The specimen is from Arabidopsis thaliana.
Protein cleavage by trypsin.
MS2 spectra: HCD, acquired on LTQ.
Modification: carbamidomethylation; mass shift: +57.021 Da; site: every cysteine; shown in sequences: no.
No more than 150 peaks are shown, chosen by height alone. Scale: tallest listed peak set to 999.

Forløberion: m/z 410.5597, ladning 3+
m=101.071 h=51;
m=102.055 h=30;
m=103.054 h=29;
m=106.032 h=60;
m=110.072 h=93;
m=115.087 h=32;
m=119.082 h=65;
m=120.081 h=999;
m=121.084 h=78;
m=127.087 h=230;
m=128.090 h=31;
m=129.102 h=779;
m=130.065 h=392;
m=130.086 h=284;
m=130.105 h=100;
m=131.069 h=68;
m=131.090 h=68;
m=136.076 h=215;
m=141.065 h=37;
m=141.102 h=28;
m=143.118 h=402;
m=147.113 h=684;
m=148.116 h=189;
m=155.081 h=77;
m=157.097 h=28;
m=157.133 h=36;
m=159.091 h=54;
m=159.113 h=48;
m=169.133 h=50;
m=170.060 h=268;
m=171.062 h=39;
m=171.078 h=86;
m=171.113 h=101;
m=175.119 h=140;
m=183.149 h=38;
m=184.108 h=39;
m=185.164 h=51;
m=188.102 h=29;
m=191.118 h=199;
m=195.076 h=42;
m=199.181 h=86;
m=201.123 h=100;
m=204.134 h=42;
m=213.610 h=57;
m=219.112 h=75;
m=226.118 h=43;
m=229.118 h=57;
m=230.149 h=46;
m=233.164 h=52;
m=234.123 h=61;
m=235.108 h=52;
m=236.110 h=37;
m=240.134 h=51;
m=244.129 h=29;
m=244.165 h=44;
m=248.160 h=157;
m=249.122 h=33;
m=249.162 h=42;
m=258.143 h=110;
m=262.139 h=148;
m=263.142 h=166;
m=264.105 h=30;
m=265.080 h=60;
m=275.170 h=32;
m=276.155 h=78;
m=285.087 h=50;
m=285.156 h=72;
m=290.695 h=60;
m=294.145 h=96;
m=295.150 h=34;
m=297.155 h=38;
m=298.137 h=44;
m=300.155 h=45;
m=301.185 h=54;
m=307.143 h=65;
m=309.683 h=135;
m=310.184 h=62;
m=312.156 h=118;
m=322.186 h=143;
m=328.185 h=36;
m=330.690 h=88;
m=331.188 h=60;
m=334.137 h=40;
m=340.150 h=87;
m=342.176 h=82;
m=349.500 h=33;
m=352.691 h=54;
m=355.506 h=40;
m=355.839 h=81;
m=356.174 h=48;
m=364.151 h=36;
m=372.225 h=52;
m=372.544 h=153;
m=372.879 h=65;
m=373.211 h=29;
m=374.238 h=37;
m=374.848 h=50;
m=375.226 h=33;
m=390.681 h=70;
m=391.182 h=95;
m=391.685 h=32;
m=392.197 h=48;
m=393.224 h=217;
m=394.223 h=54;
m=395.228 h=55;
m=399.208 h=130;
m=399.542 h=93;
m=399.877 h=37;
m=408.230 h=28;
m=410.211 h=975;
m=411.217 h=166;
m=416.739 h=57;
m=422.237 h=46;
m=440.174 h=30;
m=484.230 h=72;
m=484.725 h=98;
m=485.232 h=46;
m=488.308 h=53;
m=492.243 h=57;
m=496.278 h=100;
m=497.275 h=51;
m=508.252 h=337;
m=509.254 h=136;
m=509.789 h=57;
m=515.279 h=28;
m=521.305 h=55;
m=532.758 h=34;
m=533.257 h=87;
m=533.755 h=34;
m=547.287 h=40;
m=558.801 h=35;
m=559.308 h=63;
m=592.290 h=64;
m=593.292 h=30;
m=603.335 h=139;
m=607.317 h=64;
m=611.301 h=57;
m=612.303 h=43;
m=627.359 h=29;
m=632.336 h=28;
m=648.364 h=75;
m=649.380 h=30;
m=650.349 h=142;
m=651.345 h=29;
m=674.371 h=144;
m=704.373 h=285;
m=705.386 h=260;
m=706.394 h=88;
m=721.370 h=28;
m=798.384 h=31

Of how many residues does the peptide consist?
Residues: 11.

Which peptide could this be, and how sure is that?
NPSVKPVDAFR (very high, 99%)

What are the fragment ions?
y1 (175.119); y2 (322.186); y3 (393.224); y4 (508.252); y5 (607.317); y6 (704.373); y6++ (352.691); y7++ (416.739); y9++ (509.789); y10+++ (372.544); b2-NH3 (195.076); a2 (184.108); int. PVD (312.156); int. DAF (334.137); immonium F (120.081); immonium F 13C (121.084); y10+++ 13C (372.879); y10+++ 13C2 (373.211); y3 13C (394.223); y4 13C (509.254)